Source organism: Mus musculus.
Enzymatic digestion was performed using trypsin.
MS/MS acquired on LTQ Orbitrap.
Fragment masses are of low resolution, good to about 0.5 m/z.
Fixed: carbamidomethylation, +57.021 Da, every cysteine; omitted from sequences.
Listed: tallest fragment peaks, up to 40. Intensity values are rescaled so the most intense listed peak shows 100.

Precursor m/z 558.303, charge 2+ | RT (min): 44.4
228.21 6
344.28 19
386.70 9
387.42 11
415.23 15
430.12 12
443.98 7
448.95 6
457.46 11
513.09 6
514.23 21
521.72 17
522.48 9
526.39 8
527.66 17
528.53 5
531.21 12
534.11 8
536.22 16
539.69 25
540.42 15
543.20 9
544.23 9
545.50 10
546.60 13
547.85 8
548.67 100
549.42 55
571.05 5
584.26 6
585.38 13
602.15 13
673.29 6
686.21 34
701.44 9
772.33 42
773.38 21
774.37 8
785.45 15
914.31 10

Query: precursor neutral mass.
That works out to 1114.591 Da: (m/z − 1.00728) × 2.

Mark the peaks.
344.28  y2
415.23  y3
430.12  b5
513.09  b6-H2O
514.23  y4
531.21  b6
549.42  precursor-H2O^2
584.26  b7-H2O
585.38  y5
602.15  b7
673.29  a8
686.21  y6
701.44  b8
772.33  b9
773.38  b9 iso1
785.45  y7

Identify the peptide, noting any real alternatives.
- GAAMVTAVAYR[Label:13C(6)] (confidence 99%)

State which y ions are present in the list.
y2, y3, y4, y5, y6 and y7.

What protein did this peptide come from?
Hexokinase-1 (Hk1, P17710), residues 508 to 518 (shared; other genes: 1).

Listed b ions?
b5, b6, b7, b8 and b9.